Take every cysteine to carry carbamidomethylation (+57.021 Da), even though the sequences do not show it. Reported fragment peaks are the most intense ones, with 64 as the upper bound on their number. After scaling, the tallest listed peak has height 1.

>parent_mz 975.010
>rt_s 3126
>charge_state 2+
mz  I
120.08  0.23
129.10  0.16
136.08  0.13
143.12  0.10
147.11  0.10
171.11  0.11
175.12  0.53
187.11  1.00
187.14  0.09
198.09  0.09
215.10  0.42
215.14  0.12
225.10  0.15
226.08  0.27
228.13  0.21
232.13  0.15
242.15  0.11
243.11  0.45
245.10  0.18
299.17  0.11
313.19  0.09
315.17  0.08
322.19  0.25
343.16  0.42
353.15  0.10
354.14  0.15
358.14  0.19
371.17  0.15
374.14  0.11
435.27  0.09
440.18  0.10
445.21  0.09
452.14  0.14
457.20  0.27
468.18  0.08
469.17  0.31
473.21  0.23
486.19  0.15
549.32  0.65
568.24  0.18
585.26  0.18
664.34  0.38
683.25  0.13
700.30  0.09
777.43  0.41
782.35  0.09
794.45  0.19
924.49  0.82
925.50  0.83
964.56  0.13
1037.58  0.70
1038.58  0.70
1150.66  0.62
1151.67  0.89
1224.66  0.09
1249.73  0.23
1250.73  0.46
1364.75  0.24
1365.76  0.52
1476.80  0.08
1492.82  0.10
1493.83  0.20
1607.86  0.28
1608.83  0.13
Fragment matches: 175.12 y1 +R; 322.19 y2 +F; 435.27 y3 +I; 549.32 y4 +N; 664.34 y5 +D; 777.43 y6 +I; 924.49 y7 +F; 1037.58 y8 +L; 1150.66 y9 +L; 1249.73 y10 +V; 1364.75 y11 +D; 1492.82 y12 +Q; 215.10 b2 +DV; 343.16 b3 +Q; 457.20 b4 +N; 585.26 b5 +Q; 700.30 b6 +D; 440.18 b4-NH3; 568.24 b5-NH3; 187.11 a2; 315.17 a3; 228.13 internal VQ; 243.11 internal QN; 358.14 internal NQD; 371.17 internal QNQ; 486.19 internal QNQD; 120.08 Imm-F; 925.50 y7 isotope; 1038.58 y8 isotope
Putative peptide: DVQNQDVLLFIDNIFR (confidence 0.99)
Modifications: none
Molecular formula: C88H137N23O27
Explained intensity: 63%
Bonds covered: 14 of 15
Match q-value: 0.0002
Measured neutral mass: 1948.005 Da
Order not fixed by the main ion series: D1-V2

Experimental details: Proteolytic enzyme: trypsin. The mass spectrometer used was Q Exactive HF, with HCD as the fragmentation method.